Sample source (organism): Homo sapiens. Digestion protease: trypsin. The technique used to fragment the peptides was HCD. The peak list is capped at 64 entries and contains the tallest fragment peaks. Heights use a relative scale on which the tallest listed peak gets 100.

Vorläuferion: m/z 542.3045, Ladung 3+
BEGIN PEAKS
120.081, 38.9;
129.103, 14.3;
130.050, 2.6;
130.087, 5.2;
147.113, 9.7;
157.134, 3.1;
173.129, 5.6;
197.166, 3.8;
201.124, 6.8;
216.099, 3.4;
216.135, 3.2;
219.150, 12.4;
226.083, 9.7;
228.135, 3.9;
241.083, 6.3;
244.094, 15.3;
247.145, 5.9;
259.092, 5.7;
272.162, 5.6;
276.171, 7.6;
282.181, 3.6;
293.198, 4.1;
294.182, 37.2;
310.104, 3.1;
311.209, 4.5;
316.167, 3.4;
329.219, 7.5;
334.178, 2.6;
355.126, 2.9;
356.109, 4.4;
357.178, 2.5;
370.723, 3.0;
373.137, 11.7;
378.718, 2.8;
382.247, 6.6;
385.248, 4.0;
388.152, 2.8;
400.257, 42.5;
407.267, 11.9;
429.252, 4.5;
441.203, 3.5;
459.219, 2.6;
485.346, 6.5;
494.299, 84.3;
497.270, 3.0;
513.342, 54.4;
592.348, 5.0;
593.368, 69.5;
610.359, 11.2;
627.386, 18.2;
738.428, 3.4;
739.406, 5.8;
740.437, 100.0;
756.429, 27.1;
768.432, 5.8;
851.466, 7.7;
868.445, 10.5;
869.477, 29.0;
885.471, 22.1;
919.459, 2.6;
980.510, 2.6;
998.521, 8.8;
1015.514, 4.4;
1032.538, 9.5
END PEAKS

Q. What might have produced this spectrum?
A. KSLAINEEFVSIFK (99%)

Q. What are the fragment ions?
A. y6 740.44, y4 494.30, y5 593.37, b5 513.34, b4 400.26, immonium F 120.08, y2 294.18, y7 869.48, b7 756.43, b8 885.47, b6 627.39, internal NE 244.09, y1-H2O 129.10, internal FV-CO 219.15, y3 407.27, internal NEE 373.14, b6-NH3 610.36, b8-NH3 868.45, y1 147.11, internal NE-H2O 226.08, b9 1032.54, y8 998.52, y7-H2O 851.47, y2-H2O 276.17, b3 329.22, internal SL 201.12, b4-H2O 382.25, a5 485.35, internal EE-H2O 241.08, internal FV 247.15, b7-NH3 739.41, internal EE 259.09, internal SL-CO 173.13, internal SLA 272.16, y1-NH3 130.09, b3-H2O 311.21, b9-NH3 1015.51, internal SLAI 385.25, internal IN 228.14, internal FVS-H2O 316.17, internal NE-CO 216.10, b2 216.14, y6 2+ 370.72, internal NEE-H2O 355.13, b7 2+ 378.72, y8-H2O 980.51, internal FVS 334.18, internal INE 357.18